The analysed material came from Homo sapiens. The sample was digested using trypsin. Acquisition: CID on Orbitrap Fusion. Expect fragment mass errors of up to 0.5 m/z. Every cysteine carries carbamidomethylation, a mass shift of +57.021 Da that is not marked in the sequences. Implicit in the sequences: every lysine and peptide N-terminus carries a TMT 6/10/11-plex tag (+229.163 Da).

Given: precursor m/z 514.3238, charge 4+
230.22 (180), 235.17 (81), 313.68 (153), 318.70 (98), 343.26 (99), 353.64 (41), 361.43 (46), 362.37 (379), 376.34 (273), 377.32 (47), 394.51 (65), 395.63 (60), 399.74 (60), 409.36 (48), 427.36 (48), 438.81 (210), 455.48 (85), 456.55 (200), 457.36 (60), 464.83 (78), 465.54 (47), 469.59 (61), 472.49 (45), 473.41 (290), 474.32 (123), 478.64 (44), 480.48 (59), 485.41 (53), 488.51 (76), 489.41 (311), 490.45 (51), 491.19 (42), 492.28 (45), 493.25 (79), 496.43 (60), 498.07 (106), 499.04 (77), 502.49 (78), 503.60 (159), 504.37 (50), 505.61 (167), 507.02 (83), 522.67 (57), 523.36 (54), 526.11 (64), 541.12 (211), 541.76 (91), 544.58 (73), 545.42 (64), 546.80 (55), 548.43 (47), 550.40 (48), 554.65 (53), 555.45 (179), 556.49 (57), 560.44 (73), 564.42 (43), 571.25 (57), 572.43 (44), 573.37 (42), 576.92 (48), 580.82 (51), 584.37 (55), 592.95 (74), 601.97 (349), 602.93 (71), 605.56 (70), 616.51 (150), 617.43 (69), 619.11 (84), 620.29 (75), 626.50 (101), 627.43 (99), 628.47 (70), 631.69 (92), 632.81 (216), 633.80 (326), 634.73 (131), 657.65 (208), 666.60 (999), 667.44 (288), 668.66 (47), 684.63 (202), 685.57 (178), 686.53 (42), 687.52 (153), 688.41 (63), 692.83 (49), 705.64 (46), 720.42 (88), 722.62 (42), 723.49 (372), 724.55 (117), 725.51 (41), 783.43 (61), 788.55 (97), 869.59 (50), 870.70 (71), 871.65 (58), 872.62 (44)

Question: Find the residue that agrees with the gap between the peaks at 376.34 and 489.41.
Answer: They sit 113.07 apart, and that matches leucine or isoleucine (L/I) (residue mass 113.08).

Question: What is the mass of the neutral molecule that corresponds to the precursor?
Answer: The neutral mass is 2053.266 Da, from (m/z − 1.00728) × 4.

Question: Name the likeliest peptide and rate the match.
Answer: SVSIATWKPHLK (high, 99%)

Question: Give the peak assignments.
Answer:
666.60  b8++
362.37  y4++
723.49  y4
633.80  y6++
489.41  y2
376.34  y1
541.12  y5++ or y10-H2O+++
657.65  b8-H2O++
684.63  y7++
687.52  b5
616.51  b4
724.55  y4 13C
626.50  y3
788.55  b6
617.43  b4 13C
688.41  b5 13C
485.41  b3-H2O
490.45  y2 13C
377.32  y1 13C

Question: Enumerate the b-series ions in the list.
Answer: b4, b5, b6 and b8.

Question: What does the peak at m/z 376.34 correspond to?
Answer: The peak at m/z 376.34 comes from y1, that is, the last residue (K), charge 1+.

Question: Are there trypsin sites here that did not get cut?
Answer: There are none.

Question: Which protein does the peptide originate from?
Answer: Potassium voltage-gated channel subfamily KQT member 5 (KCNQ5, Q9NR82), residues 387 to 398.